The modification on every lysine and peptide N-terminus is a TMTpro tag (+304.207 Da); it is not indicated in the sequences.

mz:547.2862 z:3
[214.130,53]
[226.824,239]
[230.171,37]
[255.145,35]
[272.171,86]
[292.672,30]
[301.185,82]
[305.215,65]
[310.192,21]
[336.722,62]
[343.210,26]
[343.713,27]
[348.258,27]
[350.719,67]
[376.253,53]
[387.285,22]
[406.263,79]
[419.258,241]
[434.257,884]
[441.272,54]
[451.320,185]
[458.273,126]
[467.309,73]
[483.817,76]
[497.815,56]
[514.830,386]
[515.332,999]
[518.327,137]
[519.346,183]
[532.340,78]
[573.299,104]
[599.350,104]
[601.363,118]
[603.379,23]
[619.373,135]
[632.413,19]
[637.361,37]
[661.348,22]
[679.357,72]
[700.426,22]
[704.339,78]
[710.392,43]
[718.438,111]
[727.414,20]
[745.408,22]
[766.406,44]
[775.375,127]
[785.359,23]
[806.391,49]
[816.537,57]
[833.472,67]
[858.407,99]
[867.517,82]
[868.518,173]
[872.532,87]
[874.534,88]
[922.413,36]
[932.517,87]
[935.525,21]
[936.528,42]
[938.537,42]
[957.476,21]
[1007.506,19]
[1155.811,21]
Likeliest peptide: NVTVM(ox)AMDSVPR, probability 99%
PTMs: oxidation on M5 | Molecular formula: C62[13C]7H119N17[15N]2O22S2 | Calculated monoisotopic mass: 1638.8394 Da | Precursor mass error: -1.6 ppm | Bond coverage: 9 of 11 | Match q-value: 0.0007 | Residues the ladder does not order: S9-V10, P11-R12
Marked peaks:
272.171,y2
458.273,y4
573.299,y5
704.339,y6
775.375,y7
922.413,y8
419.258,b1
518.327,b2
619.373,b3
718.438,b4
255.145,y2-17
957.476,y9-64
601.363,b3-18
700.426,b4-18
305.215,intact tag

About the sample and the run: enzyme=trypsin. The mass spectrometer used for acquisition was Orbitrap Fusion Lumos.